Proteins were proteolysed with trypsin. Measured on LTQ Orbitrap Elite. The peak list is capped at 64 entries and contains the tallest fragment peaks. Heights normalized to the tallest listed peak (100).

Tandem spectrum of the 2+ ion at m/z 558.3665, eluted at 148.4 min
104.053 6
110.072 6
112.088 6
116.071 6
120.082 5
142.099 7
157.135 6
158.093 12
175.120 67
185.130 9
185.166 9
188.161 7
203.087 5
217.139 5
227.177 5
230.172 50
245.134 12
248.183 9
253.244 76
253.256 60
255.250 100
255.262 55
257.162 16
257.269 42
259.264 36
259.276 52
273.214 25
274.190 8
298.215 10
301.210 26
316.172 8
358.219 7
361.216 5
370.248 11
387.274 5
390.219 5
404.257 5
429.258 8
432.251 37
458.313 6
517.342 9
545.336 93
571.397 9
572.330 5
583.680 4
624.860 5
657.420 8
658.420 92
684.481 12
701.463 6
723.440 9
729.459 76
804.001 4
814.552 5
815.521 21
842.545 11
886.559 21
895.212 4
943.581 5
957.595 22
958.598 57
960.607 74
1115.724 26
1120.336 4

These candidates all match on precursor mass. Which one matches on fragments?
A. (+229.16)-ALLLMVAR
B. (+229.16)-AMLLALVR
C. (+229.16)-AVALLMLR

Candidate B.

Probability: 99%
Explained peaks:
- b3, 545.336
- b4, 658.420
- b5, 729.459
- y1, 175.120
- intact tag, 230.172
- b2, 432.251
- parent, 1115.724
- b1, 301.210
- a1, 273.214
- y7, 815.521
- y2-NH3, 257.162
- y1-NH3, 158.093
- y6, 684.481
- b6, 842.545
- y3-NH3, 370.248
- int LLA, 298.215
- y5, 571.397
- a3, 517.342
- int MLLA, 429.258
- y2, 274.190
- int MLL, 358.219
- immonium M, 104.053
- a5, 701.463
- immonium R-NH3, 112.088
- y4, 458.313
- a2, 404.257
- y3, 387.274
- a6, 814.552